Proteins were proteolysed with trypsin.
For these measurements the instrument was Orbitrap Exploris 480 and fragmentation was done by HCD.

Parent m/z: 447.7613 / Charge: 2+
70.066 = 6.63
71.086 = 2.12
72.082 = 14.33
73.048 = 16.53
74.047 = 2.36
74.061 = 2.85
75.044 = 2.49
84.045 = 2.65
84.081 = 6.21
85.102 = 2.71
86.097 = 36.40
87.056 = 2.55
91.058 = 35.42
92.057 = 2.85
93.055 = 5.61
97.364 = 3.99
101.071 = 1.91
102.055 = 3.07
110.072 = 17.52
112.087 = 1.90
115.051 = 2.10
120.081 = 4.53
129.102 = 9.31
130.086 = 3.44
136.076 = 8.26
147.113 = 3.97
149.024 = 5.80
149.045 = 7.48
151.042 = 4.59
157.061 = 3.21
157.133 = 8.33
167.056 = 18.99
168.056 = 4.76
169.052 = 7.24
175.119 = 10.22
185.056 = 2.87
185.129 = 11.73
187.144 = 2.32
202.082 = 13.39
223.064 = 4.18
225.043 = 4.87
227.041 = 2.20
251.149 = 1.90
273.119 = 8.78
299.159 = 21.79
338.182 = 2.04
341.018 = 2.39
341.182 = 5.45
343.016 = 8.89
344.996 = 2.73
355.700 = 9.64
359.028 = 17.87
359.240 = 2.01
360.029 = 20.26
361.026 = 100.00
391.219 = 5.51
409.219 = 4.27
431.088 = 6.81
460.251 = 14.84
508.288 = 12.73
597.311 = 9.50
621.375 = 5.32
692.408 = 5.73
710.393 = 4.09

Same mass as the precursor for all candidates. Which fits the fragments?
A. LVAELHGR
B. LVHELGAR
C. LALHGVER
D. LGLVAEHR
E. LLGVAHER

C = LALHGVER. Per candidate, the matched b and y ions number 2 for A, 2 for B, 8 for C, 2 for D and 2 for E.

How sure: near certain, 99%
Peak identities: 86.097 (L/I immonium), 299.159 (y5++), 110.072 (H immonium), 460.251 (y4), 72.082 (V immonium), 185.129 (b2), 175.119 (y1), 355.700 (y6++), 597.311 (y5), 157.133 (a2), 391.219 (y7++), 710.393 (y6), 102.055 (E immonium), 84.045 (E-H2O immonium), 112.087 (R-NH3 immonium)